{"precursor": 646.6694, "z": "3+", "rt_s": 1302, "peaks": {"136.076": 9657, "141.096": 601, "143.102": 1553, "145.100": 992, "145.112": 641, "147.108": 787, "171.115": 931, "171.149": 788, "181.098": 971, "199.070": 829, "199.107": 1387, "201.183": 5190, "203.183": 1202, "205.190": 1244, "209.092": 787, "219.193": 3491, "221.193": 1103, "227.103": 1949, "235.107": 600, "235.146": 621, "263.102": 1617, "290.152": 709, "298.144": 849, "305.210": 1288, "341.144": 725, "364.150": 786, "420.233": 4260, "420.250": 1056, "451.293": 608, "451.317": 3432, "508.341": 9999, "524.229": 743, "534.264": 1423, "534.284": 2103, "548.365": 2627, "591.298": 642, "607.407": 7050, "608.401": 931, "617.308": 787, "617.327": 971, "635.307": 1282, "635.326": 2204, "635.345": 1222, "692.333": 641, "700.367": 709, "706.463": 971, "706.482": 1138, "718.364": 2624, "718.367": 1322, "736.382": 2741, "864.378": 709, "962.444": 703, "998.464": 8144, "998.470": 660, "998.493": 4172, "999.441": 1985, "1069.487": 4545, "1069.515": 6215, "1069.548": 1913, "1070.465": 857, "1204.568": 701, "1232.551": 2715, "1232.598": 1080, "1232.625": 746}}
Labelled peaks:
y1 +K[+304.2054]	451.32
y2 +G	508.34
y3 +V	607.41
y4 +V	706.48
b1 +[+304.2054]-D	420.23
b2 +N	534.28
b3 +T	635.33
b4 +T	736.38
b6 +FD	998.47
b7 +A	1069.52
b8 +Y	1232.55
b3-H2O	617.33
b4-H2O	718.37
a8	1204.57
internal-AY	235.11
internal-FD	263.10
internal-TFD	364.15
imm. Y	136.08
cleaved tag	305.21
y3 isotope	608.40
Sequence: [+304.2054]-DNTTFDAYVVGK[+304.2054] (0.99)
PTMs: an iTRAQ 8-plex tag on the N-terminus and an iTRAQ 8-plex tag on K12
Chemical formula: C73[13C]14H136N20[15N]2O27
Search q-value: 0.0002
Protein's organism: Arachis hypogaea
Observed mass: 1936.986 Da

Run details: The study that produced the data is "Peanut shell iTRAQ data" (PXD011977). Organism: Arachis hypogaea. Conditions of this sample: run type: fraction series; material: shell; extract: high-pH reversed-phase peptide fraction; itraq channels: mixed treatment conditions. The digestion used trypsin. The spectra were recorded on TripleTOF 5600.